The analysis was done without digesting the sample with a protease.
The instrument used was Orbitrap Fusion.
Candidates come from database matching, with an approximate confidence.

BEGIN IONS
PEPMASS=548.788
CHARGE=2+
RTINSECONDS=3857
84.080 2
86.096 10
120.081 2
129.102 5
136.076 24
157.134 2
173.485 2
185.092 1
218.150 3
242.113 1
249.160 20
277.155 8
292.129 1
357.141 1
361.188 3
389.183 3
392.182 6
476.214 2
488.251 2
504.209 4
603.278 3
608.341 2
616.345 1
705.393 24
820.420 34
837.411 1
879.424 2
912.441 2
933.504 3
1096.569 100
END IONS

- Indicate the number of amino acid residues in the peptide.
  It has 10 residues.

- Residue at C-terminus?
  Alanine (A)

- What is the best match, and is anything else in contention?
  YIDPSGFVKA
Confidence: 0.99
Other candidates: none

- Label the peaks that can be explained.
  84.08  Imm-K-NH3
86.10  Imm-L/I
120.08  Imm-F
136.08  Imm-Y
185.09  PS internal
218.15  y2+
242.11  PSG internal
249.16  a2+
277.16  b2+
292.13  SGF internal
357.14  DPSG internal
389.18  PSGF internal
392.18  b3+
488.25  PSGFV internal
608.34  y6+
616.35  PSGFVK internal
705.39  y7+
820.42  y8+
879.42  b8+
933.50  y9+
1096.57  p+

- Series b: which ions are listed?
  b2, b3 and b8.

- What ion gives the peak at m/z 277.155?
  The signal at m/z 277.155 corresponds to b2+, namely the first 2 residues (YI), charge 1+.

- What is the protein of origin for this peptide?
  Ubiquitin carboxyl-terminal hydrolase 48 (USP48, Q86UV5), residues 162 to 171.

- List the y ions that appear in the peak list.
  y2, y6, y7, y8 and y9.